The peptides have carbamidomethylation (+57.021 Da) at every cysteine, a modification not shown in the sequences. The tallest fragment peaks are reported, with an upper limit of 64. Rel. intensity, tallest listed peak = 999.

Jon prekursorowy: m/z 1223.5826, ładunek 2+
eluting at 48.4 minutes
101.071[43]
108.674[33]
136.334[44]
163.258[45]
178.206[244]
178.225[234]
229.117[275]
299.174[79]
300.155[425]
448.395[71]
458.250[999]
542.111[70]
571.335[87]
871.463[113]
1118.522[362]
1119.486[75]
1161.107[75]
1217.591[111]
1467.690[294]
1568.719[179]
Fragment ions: 101.07 = immonium Q, 229.12 = b2, 299.17 = int(AVQ), 300.16 = b3, 458.25 = y3, 571.34 = y4, 871.46 = y7, 1118.52 = y9, 1217.59 = y10, 1467.69 = y12, 1568.72 = y13
Assignment: VEAVQTSYTSYVSCGGWIPWR (confidence 0.90)
Calculated monoisotopic mass: 2445.1423 Da | Error: +3.4 ppm | Neutral mass: 2445.151 Da | Residues the ladder does not order: V1-E2, V4-Y8, S10-Y11, S13-C14, G15-W17, P19-R21

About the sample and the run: Conditions of this sample: run type: standard; material: synthetic tryptic peptide pool. Acquired on Orbitrap Fusion ETD with HCD. The peptides are synthetic standards.